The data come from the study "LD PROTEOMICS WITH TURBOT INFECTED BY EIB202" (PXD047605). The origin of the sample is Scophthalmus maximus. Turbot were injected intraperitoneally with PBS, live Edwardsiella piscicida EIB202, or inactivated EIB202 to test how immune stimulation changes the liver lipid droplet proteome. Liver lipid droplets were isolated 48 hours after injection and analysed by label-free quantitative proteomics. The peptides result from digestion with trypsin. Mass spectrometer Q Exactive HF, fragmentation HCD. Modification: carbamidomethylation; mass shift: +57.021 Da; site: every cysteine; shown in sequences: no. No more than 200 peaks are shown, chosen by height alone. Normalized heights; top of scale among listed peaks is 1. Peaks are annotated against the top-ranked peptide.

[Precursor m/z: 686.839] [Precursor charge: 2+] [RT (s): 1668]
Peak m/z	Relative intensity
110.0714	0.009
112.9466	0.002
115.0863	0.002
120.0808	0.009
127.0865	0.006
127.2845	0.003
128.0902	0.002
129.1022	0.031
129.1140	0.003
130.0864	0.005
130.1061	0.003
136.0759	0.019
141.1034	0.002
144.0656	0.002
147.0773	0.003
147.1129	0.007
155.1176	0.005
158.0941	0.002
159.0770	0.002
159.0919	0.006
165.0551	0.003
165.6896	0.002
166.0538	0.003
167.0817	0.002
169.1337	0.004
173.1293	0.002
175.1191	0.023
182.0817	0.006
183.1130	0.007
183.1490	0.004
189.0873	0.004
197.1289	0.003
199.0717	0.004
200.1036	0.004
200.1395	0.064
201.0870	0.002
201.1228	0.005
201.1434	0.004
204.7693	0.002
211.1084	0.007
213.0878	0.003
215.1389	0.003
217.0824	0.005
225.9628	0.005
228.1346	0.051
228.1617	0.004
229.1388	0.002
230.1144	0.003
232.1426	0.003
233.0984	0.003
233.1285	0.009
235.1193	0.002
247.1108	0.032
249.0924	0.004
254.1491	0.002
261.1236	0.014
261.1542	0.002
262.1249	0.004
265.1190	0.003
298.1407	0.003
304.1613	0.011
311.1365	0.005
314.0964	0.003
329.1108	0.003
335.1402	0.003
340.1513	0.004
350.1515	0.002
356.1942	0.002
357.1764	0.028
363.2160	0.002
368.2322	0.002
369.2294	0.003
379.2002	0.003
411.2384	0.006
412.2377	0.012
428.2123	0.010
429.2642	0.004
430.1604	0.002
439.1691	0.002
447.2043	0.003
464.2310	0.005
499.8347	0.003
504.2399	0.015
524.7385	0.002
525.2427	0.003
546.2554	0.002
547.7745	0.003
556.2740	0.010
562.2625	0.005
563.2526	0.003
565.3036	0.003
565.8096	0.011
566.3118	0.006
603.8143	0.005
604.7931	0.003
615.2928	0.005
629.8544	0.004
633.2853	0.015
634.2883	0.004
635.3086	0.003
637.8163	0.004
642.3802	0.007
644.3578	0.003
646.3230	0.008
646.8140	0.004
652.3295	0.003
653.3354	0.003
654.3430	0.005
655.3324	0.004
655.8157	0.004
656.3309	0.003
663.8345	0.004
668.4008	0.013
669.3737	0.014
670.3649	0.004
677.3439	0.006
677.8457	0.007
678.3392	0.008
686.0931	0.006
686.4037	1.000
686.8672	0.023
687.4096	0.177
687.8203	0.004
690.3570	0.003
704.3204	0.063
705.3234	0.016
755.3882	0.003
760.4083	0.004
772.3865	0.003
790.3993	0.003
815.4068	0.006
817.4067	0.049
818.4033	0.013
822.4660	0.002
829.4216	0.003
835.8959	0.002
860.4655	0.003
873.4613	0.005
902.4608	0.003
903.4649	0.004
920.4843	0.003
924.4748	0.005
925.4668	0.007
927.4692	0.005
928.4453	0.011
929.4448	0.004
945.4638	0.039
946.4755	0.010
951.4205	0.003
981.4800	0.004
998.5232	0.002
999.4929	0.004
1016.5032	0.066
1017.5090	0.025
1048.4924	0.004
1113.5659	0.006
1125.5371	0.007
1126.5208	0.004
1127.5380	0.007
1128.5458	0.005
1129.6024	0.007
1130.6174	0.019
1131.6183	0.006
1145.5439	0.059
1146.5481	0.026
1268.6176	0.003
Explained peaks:
y1 +R	175.12
y2 +E	304.16
y4 +AE	504.24
y5 +E	633.29
y6 +A	704.32
y7 +I	817.41
y8 +Q	945.46
y9 +A	1016.50
y10 +E	1145.54
b2 +NL	228.13
b3 +E	357.18
b4 +A	428.21
b5 +Q	556.27
y1-NH3	158.09
y8-NH3	928.45
y8-H2O++	464.23
y10-H2O	1127.54
b2-NH3	211.11
b3-NH3	340.15
b6-NH3	652.33
a2	200.14
internal-AQ	200.10
internal-EA	201.09
R immonium	129.11
a2 13C	201.14
b2 13C	229.14
y5 13C	634.29
y6 13C	705.32
y7 13C	818.40
y8-NH3 13C	929.44
y8 13C	946.48
y9 13C	1017.51
y10-H2O 13C	1128.55
y10 13C	1146.55
Candidates: {"NLEAQIAEAEER": "confident, 99%"}
Formula: C56H93N17O23 | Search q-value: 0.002 | Order taken from the database: N1-L2, A9-E10